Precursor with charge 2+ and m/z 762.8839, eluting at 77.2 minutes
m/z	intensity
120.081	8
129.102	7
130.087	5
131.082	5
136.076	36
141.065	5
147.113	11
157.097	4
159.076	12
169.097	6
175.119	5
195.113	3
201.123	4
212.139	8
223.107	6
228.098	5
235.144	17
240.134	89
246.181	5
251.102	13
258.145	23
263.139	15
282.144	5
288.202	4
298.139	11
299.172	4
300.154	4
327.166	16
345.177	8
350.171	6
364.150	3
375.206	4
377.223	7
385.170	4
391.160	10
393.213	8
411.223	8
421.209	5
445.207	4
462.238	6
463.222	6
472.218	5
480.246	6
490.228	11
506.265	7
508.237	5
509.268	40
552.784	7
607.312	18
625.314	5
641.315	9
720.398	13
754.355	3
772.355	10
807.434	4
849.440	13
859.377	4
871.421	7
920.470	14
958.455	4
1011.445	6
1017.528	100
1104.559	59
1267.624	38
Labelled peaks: 147.113 y1 +K | 246.181 y2 +V | 377.223 y3 +M | 506.265 y4 +E | 607.312 y5 +T | 720.398 y6 +I | 849.440 y7 +E | 920.470 y8 +A | 1017.528 y9 +P | 509.268 y9^2+ | 1104.559 y10 +S | 552.784 y10^2+ | 1267.624 y11 +Y | 159.076 b2 +GT | 258.145 b3 +V | 421.209 b4 +Y | 508.237 b5 +S | 129.102 y1-H2O | 130.087 y1-NH3 | 625.314 y11-H2O^2+ | 141.065 b2-H2O | 240.134 b3-H2O | 490.228 b5-H2O | 131.082 a2 | 393.213 a4 | 480.246 a5 | 169.097 internal PA | 201.123 internal TV | 223.107 internal YS-CO | 235.144 internal VY-CO | 251.102 internal YS | 263.139 internal VY | 298.139 internal PAE | 350.171 internal VYS | 385.170 internal SPAE | 411.223 internal PAEI | 641.315 internal PAEITE | 136.076 imm(Y)
Interpretation: GTVYSPAEITEMVK
Posterior probability: 99%
Modifications: none | Molecular formula: C67H109N15O23S | Mass error: -0.6 ppm | Bond coverage: 12 of 13 | Protein match: Ribosomal protein L12 (GL50803_0014938, A8B8F8) | Precursor neutral mass: 1523.753 Da | Order not fixed by the main ion series: G1-T2

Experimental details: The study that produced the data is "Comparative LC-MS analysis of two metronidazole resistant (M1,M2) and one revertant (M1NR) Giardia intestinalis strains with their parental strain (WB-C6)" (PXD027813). This one is from Giardia lamblia ATCC 50803. Experimental condition: material: trophozoite cells; medium: TYI-S-33; strain: WB-C6; genotype: parental, metronidazole sensitive. The peptides come from proteins digested with trypsin. Spectra were recorded on Q Exactive Plus using HCD fragmentation.